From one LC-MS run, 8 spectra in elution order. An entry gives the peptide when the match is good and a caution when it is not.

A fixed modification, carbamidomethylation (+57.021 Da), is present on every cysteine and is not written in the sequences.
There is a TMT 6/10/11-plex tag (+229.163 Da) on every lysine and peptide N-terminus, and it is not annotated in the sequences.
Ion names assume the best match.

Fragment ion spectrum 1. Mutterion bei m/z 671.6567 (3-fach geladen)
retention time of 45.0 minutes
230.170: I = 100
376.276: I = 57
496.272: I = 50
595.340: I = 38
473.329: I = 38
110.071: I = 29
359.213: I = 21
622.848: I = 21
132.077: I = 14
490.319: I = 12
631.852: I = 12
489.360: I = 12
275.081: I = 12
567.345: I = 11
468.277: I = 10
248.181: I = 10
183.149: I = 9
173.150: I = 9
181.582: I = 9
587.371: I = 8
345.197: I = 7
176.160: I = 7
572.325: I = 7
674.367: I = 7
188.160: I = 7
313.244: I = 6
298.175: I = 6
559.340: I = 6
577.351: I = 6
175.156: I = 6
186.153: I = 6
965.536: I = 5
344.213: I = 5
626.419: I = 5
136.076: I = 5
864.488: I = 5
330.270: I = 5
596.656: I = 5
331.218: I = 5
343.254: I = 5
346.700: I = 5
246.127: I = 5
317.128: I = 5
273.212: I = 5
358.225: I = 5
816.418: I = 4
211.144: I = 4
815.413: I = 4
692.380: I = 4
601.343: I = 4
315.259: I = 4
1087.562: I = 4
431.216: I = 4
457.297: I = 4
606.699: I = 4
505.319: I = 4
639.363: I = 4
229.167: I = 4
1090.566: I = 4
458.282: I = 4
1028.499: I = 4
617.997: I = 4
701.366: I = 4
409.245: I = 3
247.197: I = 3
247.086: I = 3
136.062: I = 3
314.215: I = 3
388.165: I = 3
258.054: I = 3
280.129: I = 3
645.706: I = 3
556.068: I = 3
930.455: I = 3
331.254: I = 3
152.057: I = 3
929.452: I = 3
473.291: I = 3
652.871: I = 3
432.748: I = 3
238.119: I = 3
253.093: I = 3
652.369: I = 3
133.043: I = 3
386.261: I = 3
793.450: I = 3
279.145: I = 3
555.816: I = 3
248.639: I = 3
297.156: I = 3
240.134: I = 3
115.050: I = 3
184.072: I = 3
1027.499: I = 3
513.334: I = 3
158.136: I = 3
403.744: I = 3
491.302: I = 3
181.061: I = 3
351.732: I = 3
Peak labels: 230.170 (cleaved tag), 376.276 (y1), 496.272 (b2), 595.340 (b3), 110.071 (imm. H), 359.213 (b1), 490.319 (y2), 567.345 (a3), 468.277 (a2), 674.367 (y4-18), 298.175 (b3(2+)), 559.340 (y3-18), 577.351 (y3), 331.218 (a1), 346.700 (b4(2+)), 473.291 (y2-17), 248.639 (b2(2+))
Ranking: {"EHVPLS(ph)SNM(ox)DSNK with an M+1 precursor": "very low", "EHVPLSS(ph)NM(ox)DSNK with an M+1 precursor": "very low", "EHVPLSSNM(ox)DS(ph)NK with an M+1 precursor": "very low"}

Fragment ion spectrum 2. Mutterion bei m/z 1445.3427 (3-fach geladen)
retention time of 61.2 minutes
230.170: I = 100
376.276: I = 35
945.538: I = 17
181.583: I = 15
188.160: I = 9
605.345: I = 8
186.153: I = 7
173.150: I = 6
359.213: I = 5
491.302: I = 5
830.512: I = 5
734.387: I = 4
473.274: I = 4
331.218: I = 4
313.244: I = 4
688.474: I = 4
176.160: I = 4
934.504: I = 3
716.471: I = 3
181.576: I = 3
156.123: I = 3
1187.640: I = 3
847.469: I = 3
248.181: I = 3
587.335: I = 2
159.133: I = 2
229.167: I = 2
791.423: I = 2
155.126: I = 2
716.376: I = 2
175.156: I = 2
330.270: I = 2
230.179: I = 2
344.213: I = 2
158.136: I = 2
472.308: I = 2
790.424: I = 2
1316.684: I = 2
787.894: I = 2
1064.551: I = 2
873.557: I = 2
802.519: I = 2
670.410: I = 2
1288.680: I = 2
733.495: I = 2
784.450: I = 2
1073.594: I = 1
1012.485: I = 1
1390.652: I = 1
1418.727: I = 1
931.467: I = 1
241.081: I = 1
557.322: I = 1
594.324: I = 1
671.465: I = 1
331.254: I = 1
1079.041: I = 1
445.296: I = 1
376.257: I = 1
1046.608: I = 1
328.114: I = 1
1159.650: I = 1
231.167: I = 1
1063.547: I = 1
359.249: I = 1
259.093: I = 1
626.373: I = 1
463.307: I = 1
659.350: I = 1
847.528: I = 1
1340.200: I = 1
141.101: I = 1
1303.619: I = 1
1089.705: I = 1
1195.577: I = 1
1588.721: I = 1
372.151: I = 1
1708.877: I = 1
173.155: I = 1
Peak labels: 230.170 (cleaved tag), 376.276 (y1), 945.538 (b4), 605.345 (y3), 359.213 (b1), 491.302 (y2), 830.512 (b3), 734.387 (y4), 473.274 (b4(2+)), 331.218 (a1), 688.474 (a2), 934.504 (y6), 716.471 (b2), 1187.640 (b6), 847.469 (y5), 587.335 (y3-18), 716.376 (y4-18), 1316.684 (b7), 787.894 (b9(2+)), 1064.551 (y7+i), 802.519 (a3), 670.410 (internal-PTNK), 784.450 (internal-PTNKN), 1073.594 (b5), 1390.652 (y10-98), 594.324 (b6(2+)), 1159.650 (a6), 1063.547 (y7), 359.249 (y1-17), 1303.619 (y9-18), 372.151 (internal-QNE)
Ranking: {"EKNDQNEEEQNDEPTNKNS(ph)EEESIENDK with an M+2 precursor": "high"}

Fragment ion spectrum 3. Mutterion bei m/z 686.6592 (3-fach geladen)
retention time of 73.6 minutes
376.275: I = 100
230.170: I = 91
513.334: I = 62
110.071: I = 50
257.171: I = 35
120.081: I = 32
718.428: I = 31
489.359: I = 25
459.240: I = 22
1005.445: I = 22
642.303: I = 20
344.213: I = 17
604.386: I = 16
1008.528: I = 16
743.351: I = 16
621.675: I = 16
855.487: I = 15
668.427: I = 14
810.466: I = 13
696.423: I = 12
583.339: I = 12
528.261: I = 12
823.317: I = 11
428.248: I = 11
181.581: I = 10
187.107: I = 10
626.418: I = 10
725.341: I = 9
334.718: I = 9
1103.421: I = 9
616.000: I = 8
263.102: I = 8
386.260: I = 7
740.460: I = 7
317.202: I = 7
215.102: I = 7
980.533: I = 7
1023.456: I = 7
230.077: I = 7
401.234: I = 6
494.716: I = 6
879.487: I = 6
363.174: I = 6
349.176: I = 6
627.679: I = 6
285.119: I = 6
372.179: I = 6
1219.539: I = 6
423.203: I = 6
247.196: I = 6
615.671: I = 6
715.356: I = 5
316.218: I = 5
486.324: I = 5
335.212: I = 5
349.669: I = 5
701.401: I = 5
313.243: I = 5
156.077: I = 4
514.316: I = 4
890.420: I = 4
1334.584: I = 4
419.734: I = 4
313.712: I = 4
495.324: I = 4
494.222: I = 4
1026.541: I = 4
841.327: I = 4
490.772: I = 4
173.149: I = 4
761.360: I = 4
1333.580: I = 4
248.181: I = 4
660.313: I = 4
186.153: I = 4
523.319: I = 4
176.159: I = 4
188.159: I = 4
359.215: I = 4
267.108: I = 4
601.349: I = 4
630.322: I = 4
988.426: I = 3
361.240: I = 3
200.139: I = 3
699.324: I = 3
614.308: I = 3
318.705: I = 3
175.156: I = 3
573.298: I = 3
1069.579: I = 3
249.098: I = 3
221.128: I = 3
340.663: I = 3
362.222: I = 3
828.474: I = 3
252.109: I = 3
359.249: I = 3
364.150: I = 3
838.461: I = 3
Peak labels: 376.275 (y1), 230.170 (cleaved tag), 513.334 (y2), 110.071 (imm. H), 257.171 (y2(2+)), 120.081 (imm. F), 459.240 (b2), 1005.445 (b7-98), 642.303 (b4-98), 344.213 (b1), 743.351 (b5-98), 855.487 (y5), 528.261 (b3-98), 823.317 (b5-18), 428.248 (y5(2+)), 187.107 (internal-DV-28), 626.418 (y3), 1103.421 (b7), 263.102 (internal-FD), 740.460 (y4), 215.102 (internal-DV), 230.077 (internal-DN), 1219.539 (b9-98), 316.218 (a1), 890.420 (b6-98), 1334.584 (b10-98+i), 419.734 (y5-17(2+)), 313.712 (y3(2+)), 495.324 (y2-18), 841.327 (b5), 1333.580 (b10-98), 1069.579 (y7), 362.222 (y4-17(2+)), 359.249 (y1-17), 364.150 (internal-TFD), 838.461 (y5-17)
Ranking: {"NDS(ph)NTFDVDNLHK with an M+1 precursor": "moderate", "NDSNT(ph)FDVDNLHK with an M+1 precursor": "very low"}

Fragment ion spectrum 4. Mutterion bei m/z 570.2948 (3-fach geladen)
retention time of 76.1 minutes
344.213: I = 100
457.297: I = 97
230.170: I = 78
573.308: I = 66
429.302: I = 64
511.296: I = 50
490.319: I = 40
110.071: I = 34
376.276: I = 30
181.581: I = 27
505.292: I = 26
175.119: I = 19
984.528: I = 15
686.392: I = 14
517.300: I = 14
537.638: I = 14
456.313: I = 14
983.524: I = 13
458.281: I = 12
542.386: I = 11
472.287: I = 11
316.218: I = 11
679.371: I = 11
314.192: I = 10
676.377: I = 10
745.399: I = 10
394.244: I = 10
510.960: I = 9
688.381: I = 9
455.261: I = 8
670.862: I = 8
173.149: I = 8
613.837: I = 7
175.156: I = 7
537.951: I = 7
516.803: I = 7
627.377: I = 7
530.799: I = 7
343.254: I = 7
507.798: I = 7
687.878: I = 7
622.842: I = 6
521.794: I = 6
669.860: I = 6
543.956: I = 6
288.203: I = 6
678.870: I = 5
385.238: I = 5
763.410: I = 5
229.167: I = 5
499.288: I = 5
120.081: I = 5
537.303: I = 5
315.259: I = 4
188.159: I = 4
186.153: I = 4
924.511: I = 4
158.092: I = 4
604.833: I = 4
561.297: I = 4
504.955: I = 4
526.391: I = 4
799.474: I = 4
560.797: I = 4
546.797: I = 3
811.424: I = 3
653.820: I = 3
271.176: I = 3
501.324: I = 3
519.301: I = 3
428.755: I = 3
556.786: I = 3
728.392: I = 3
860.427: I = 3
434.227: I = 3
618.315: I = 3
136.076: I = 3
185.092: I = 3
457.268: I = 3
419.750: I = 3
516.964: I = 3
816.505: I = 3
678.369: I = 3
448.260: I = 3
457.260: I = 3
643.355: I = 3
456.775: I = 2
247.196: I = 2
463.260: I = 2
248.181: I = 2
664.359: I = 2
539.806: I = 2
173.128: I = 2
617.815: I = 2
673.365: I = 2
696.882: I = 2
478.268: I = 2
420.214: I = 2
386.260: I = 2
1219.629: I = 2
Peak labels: 230.170 (cleaved tag), 573.308 (b3), 490.319 (y2), 110.071 (imm. H), 376.276 (y1), 984.528 (b7-98+i), 686.392 (b4), 537.638 (parent-98(3+)+i), 983.524 (b7-98), 458.281 (b2), 314.192 (y3(2+)), 627.377 (y3), 343.254 (b1), 537.303 (parent-98(3+)), 315.259 (a1), 924.511 (y6-98), 561.297 (b8-98(2+)+i), 799.474 (b5), 560.797 (b8-98(2+)), 811.424 (y5-98), 519.301 (y7-98(2+)), 618.315 (b9-98(2+)+i), 617.815 (b9-98(2+))
Ranking: {"IDDIIS(ph)DHNK with an M+1 precursor": "very high"}

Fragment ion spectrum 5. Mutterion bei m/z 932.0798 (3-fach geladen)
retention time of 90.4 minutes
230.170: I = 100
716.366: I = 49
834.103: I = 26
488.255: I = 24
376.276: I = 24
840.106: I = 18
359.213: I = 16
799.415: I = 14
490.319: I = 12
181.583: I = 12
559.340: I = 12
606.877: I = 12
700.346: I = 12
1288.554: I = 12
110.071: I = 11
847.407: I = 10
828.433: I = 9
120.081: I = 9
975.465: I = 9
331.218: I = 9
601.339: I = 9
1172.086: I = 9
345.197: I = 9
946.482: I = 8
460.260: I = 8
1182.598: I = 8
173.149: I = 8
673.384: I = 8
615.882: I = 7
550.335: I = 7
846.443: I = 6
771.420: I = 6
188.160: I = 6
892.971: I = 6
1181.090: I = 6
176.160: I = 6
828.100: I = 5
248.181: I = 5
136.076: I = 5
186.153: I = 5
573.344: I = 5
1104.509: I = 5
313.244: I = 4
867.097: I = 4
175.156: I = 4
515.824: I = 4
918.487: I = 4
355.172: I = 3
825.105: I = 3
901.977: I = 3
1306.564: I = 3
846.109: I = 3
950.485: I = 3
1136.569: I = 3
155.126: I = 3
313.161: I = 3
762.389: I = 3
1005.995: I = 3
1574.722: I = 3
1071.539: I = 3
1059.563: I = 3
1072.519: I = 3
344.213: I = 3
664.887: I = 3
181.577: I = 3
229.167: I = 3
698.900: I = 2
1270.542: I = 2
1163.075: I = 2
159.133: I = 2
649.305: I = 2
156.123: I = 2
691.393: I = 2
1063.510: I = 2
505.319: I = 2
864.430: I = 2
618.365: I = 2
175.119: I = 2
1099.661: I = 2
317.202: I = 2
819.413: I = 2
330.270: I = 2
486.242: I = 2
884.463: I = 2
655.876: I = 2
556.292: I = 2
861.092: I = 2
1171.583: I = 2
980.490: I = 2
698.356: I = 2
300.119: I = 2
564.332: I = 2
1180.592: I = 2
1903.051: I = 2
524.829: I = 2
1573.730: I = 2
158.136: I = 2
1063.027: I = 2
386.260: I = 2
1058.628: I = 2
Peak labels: none made
Ranking: not identified

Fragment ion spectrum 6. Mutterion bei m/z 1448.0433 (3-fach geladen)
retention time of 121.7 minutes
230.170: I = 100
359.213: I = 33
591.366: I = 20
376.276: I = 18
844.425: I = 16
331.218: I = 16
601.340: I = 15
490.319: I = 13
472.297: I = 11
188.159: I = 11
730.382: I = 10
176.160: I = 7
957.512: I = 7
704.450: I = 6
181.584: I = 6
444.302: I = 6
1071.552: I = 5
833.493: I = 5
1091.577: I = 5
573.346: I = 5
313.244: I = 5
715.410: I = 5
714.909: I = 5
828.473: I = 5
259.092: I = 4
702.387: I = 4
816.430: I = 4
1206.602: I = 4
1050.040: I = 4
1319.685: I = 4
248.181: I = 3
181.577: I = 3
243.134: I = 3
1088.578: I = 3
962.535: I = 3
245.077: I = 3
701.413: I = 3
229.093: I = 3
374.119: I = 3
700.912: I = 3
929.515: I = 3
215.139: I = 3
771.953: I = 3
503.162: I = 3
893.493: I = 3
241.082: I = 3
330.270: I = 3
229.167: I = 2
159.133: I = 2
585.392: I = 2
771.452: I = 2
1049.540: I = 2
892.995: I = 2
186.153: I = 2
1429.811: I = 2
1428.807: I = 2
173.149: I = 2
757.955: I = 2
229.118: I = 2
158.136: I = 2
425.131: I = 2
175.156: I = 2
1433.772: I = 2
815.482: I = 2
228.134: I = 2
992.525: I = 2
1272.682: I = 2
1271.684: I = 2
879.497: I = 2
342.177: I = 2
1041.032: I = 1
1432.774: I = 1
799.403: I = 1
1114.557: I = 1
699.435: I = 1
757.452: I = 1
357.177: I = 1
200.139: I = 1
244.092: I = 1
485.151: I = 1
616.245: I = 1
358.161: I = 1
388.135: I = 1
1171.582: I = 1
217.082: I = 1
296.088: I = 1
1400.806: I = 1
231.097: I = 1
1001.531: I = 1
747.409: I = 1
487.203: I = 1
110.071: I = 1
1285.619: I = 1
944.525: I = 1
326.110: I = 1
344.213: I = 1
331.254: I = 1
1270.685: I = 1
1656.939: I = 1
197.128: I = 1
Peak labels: 230.170 (cleaved tag), 359.213 (b1), 591.366 (y3), 376.276 (y1), 844.425 (b5), 331.218 (a1), 601.340 (b3), 490.319 (y2), 472.297 (b2), 730.382 (b4), 957.512 (b6), 704.450 (y4), 444.302 (a2), 1071.552 (b7), 833.493 (y5), 1091.577 (y7), 573.346 (a3), 715.410 (b8(2+)+i), 714.909 (b8(2+)), 828.473 (b10(2+)), 259.092 (internal-EE), 702.387 (a4), 816.430 (a5), 1206.602 (y8), 1050.040 (b14-98(2+)+i), 1319.685 (y9), 243.134 (internal-IE), 962.535 (y6), 245.077 (internal-DE), 229.093 (internal-NN), 374.119 (internal-DEE), 929.515 (a6), 215.139 (internal-IT), 771.953 (b9(2+)+i), 503.162 (internal-DEEE), 893.493 (b11(2+)+i), 241.082 (internal-EE-18), 585.392 (internal-INK), 771.452 (b9(2+)), 1049.540 (b14-98(2+)), 892.995 (b11(2+)), 1429.811 (b8+i), 1428.807 (b8), 229.118 (internal-LD), 1433.772 (y10+i), 815.482 (y5-18), 228.134 (internal-NI), 342.177 (internal-NIN), 1432.774 (y10), 699.435 (internal-NINK), 357.177 (internal-ENI), 200.139 (internal-NI-28), 244.092 (internal-EN), 358.161 (internal-LDE), 388.135 (internal-EEE), 217.082 (internal-DE-28), 1400.806 (a8), 231.097 (internal-EE-28), 487.203 (internal-LDEE), 944.525 (y6-18), 344.213 (y4-17(2+)), 197.128 (internal-IT-18)
Ranking: {"EIEENINKLNEES(ph)DENNNLEILDEEEITNK with an M+1 precursor": "low", "EIEENINKLNEES(ph)DEN(deam)NNLEILDEEEITNK": "very low", "EIEENINKLNEES(ph)DENNN(deam)LEILDEEEITNK": "very low", "EIEENINKLNEES(ph)DENN(deam)NLEILDEEEITNK": "very low"}

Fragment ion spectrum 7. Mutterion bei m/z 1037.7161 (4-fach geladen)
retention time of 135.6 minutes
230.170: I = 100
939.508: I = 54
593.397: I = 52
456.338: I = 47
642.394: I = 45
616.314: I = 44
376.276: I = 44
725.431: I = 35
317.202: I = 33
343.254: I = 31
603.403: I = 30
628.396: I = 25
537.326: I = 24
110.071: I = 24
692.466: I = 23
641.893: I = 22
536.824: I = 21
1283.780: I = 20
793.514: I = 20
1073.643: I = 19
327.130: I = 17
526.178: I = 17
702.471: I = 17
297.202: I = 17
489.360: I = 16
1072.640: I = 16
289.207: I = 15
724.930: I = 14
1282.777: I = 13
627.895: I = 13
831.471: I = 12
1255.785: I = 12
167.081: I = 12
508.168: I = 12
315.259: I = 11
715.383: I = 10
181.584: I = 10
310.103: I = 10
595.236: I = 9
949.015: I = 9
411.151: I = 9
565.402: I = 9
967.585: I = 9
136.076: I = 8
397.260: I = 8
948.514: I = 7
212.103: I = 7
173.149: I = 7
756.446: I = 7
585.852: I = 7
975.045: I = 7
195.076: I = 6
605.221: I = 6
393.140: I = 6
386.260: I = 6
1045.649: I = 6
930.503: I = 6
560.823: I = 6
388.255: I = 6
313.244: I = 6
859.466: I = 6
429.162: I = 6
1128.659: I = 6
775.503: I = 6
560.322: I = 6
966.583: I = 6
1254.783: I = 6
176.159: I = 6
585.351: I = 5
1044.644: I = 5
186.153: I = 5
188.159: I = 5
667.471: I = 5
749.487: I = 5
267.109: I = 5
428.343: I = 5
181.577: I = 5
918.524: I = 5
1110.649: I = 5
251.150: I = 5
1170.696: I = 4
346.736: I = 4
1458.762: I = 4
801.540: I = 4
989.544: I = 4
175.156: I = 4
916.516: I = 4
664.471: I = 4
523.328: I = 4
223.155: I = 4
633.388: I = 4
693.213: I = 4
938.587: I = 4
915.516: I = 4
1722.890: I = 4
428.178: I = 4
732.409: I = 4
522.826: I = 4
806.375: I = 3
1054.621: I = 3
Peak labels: 230.170 (cleaved tag), 593.397 (b3), 456.338 (b2), 376.276 (y1), 343.254 (b1), 603.403 (y3), 110.071 (imm. H), 692.466 (b4), 793.514 (b5), 327.130 (internal-PND), 702.471 (y4), 297.202 (b3(2+)), 489.360 (y2), 315.259 (a1), 565.402 (a3), 136.076 (imm. Y), 397.260 (b5(2+)), 393.140 (internal-GDGY), 560.823 (b8(2+)+i), 388.255 (b5-18(2+)), 1128.659 (y9-98), 775.503 (b5-18), 560.322 (b8(2+)), 428.343 (a2), 346.736 (b4(2+)), 801.540 (y5), 664.471 (a4), 428.178 (internal-TPND)
Ranking: {"IIHVTPNDY(ph)DEGDGYVEHIYS(ph)DGSNS(ph)VVNIK": "very low", "IIHVTPNDY(ph)DEGDGYVEHIY(ph)SDGSNS(ph)VVNIK": "very low", "IIHVTPNDY(ph)DEGDGYVEHIYS(ph)DGS(ph)NSVVNIK": "very low", "IIHVTPNDY(ph)DEGDGY(ph)VEHIYSDGSNS(ph)VVNIK": "very low"}

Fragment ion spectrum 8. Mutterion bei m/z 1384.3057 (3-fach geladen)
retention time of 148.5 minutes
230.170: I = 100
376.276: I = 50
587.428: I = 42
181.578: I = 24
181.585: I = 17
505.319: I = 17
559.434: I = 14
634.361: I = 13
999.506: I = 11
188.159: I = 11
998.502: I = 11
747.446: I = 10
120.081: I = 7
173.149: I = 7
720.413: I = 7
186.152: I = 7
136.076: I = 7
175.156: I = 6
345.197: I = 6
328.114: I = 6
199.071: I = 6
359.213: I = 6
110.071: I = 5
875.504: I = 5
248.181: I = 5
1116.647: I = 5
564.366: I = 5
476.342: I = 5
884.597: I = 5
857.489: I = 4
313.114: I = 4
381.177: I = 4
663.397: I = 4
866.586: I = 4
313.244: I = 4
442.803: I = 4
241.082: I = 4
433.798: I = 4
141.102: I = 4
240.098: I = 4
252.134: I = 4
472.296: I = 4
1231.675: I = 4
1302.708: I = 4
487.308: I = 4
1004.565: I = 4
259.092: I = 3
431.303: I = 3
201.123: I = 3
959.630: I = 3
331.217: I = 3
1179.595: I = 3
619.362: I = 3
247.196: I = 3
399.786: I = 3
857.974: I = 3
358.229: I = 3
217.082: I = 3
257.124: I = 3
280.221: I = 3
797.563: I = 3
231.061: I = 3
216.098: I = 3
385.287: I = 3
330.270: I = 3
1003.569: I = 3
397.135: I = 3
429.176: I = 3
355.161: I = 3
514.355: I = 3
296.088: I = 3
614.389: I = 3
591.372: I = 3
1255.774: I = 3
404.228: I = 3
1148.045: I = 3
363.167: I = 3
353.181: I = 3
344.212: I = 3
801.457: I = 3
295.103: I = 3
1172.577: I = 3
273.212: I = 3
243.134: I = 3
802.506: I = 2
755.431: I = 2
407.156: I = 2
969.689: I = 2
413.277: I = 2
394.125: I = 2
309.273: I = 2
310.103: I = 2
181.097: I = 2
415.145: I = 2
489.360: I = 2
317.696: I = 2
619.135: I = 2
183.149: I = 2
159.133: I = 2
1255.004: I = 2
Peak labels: 230.170 (cleaved tag), 376.276 (y1), 587.428 (b1), 505.319 (y2), 559.434 (a1), 634.361 (y3), 747.446 (y4), 120.081 (imm. F), 875.504 (y5), 1116.647 (y7), 884.597 (b4), 857.489 (y5-18), 866.586 (b4-18), 442.803 (b4(2+)), 433.798 (b4-18(2+)), 1231.675 (y8), 1302.708 (y9), 487.308 (y2-18), 1004.565 (y6+i), 857.974 (b11-98(2+)), 797.563 (b3), 1003.569 (y6), 1255.774 (b7)
Ranking: {"KPLSIEES(ph)FENSEES(ph)EES(ph)VADIQQLEEK": "very low", "KPLSIEES(ph)FENS(ph)EESEES(ph)VADIQQLEEK": "very low", "KPLSIEES(ph)FENS(ph)EES(ph)EESVADIQQLEEK": "very low", "KPLSIEESFENS(ph)EES(ph)EES(ph)VADIQQLEEK": "very low"}

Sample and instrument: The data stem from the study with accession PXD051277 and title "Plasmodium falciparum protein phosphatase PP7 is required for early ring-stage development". The sample is from Plasmodium falciparum 3D7. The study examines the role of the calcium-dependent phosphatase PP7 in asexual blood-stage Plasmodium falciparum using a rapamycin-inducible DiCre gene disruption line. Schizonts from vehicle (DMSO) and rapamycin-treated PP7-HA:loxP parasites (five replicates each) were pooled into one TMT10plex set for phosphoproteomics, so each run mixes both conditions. Recorded for this sample: strain: 3D7 DiCre PP7-HA:loxP; material: schizonts (saponin-lysed parasite pellet); medium: RPMI 1640 with Albumax II in human erythrocytes; extract: SMOAC phosphopeptide enrichment, basic reversed-phase fractionation; tmt channels: vehicle (DMSO) vs rapamycin-induced PP7 disruption, 5 each; fraction: fraction 4. Digestion of the proteins employed trypsin. Spectra were recorded on Orbitrap Eclipse using HCD fragmentation.